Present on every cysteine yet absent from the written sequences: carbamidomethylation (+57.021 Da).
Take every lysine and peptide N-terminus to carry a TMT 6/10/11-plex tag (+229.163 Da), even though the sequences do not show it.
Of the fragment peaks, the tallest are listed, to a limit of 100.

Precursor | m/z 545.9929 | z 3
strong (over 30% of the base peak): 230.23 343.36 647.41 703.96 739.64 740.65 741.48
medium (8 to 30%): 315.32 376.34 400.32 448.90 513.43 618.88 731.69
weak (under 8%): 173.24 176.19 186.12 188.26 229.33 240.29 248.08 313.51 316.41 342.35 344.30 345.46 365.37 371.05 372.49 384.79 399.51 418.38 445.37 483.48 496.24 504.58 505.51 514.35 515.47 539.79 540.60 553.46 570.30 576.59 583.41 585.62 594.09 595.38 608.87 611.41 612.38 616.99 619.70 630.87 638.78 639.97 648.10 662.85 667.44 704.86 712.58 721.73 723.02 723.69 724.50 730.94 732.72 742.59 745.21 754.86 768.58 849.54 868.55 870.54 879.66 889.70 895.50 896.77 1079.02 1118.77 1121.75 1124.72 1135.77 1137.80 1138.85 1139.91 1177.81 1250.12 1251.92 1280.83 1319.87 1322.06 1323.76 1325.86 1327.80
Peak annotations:
ion	m/z
y9 2+	576.59
y11 2+	647.41
b1	343.36
b11 2+	731.69
b9-H2O 3+	400.32
a1	315.32
y6 2+ or b7 2+	448.90
y5 or b6	740.65
Call: LAAAPSRYRFVR, 0.80
Measured neutral mass: 1634.957 Da

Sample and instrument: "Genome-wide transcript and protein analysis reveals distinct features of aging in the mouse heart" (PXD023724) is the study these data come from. Sample organism: Mus musculus. Sample conditions: strain: Diversity Outbred; material: heart; mixed in run: 10 mice of ages 6, 12 and 18 months, both sexes. Digestion: trypsin. Fragment spectra were generated by CID and measured on Orbitrap Fusion. Fragments were measured at unit resolution, so match them within 0.5 m/z.